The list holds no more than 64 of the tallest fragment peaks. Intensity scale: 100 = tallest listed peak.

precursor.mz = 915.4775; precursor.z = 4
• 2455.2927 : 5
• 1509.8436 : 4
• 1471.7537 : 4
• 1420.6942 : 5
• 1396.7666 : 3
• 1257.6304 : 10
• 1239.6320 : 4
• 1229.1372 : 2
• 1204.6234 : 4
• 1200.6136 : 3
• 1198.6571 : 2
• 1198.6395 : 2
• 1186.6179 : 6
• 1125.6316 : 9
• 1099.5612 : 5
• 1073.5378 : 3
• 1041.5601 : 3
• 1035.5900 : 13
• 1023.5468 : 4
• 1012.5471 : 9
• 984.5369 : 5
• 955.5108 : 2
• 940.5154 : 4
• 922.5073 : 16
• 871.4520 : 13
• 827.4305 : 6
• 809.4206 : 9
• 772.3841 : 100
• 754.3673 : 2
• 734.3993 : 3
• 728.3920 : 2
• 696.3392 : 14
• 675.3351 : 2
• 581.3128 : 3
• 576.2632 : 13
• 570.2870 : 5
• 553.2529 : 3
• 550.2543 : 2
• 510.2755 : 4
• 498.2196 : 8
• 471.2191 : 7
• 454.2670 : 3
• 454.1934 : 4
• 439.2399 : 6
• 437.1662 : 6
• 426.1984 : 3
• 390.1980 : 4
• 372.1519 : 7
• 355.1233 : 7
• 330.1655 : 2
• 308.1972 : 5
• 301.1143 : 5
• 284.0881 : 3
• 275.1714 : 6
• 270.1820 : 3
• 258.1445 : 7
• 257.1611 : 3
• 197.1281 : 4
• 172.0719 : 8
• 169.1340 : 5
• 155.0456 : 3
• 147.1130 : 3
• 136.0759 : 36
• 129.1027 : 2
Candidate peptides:
  GNEAVVSGLLTYPPLMAADILLYGTDLVPVGEDQK - 99%
Mods: none
Elemental formula: C165H264N38O53S
Calculated monoisotopic mass: 3657.8852 Da
Explained intensity: 82%
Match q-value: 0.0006
Labelled peaks: 147.1130 y1+; 275.1714 y2+; 390.1980 y3+; 576.2632 y5+; 675.3351 y6+; 772.3841 y7+; 871.4520 y8+; 984.5369 y9+; 1099.5612 y10+; 1200.6136 y11+; 1257.6304 y12+; 1420.6942 y13+; 2455.2927 y23+; 172.0719 b2+; 301.1143 b3+; 372.1519 b4+; 471.2191 b5+; 570.2870 b6+; 827.4305 b9+; 940.5154 b10+; 1041.5601 b11+; 1204.6234 b12+; 129.1027 y1-H2O+; 257.1611 y2-H2O+; 258.1445 y2-NH3+; 754.3673 y7-H2O+; 1239.6320 y12-H2O+; 155.0456 b2-NH3+; 284.0881 b3-NH3+; 355.1233 b4-NH3+; 454.1934 b5-NH3+; 809.4206 b9-H2O+; 922.5073 b10-H2O+; 1023.5468 b11-H2O+; 1186.6179 b12-H2O+; 169.1340 internal-VP-CO; 197.1281 internal-VP; 270.1820 internal-AVV; 308.1972 internal-PPL; 330.1655 internal-TDL; 437.1662 internal-YGTD; 439.2399 internal-PPLM; 498.2196 internal-PVGED; 510.2755 internal-PPLMA; 581.3128 internal-PPLMAA; 136.0759 immonium Y

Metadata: Taxon: Bacillus subtilis subsp. subtilis str. 168. Experimental condition: strain: 168. Digested with trypsin. The mass spectrometer used for acquisition was Q Exactive.